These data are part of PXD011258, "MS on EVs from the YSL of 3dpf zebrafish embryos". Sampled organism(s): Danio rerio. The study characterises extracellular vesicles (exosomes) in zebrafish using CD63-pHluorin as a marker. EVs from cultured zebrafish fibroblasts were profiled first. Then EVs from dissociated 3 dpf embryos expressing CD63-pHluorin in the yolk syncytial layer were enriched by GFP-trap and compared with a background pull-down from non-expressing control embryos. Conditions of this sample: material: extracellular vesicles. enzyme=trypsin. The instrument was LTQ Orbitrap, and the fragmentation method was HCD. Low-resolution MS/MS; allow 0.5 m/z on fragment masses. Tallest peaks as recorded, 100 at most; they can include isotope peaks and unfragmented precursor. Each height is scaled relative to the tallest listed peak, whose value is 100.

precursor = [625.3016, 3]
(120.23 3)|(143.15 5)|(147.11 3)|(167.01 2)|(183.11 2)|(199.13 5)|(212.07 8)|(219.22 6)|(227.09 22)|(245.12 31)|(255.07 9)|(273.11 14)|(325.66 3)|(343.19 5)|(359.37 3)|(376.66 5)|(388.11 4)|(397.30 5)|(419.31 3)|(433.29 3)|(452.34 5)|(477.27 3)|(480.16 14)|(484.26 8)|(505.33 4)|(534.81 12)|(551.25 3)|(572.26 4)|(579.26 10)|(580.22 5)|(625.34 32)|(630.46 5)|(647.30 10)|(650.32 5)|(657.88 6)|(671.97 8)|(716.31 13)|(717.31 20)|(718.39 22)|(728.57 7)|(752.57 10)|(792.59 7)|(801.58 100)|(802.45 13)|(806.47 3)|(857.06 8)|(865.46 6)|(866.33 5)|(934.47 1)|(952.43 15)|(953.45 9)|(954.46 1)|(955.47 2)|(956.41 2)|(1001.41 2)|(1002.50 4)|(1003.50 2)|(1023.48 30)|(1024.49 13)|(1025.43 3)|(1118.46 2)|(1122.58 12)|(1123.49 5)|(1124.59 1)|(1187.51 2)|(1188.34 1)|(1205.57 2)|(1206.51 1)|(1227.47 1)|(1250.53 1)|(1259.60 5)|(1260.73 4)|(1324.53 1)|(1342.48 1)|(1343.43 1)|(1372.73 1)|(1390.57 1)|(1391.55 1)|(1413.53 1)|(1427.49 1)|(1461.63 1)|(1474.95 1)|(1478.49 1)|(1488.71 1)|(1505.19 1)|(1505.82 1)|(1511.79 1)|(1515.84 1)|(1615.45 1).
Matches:
* [Acetyl]-TEPNMHVASFAYSHIK, 0.85
Modified residues: acetylation on the N-terminus
Precursor error: +0.1 ppm
Matched intensity: 57%
Order not shown by the fragments: T1-E2, N4-M5, Y12-S13, H14-I15
Annotated peaks: [(147.11, "y1"), (199.13, "y3(2+)"), (245.12, "a2"), (255.07, "b2-18"), (273.11, "b2"), (376.66, "b6(2+)"), (397.30, "y3"), (433.29, "y7(2+)"), (505.33, "b9(2+)"), (534.81, "y14(3+)"), (579.26, "b10(2+)"), (647.30, "y5"), (718.39, "y6"), (752.57, "y13(2+)"), (801.58, "y14(2+)"), (857.06, "y15-18(2+)"), (865.46, "y7"), (952.43, "y8"), (953.45, "y8 M+1"), (1023.48, "y9"), (1024.49, "y9 M+1"), (1122.58, "y10"), (1123.49, "y10 M+1"), (1259.60, "y11"), (1260.73, "y11 M+1")]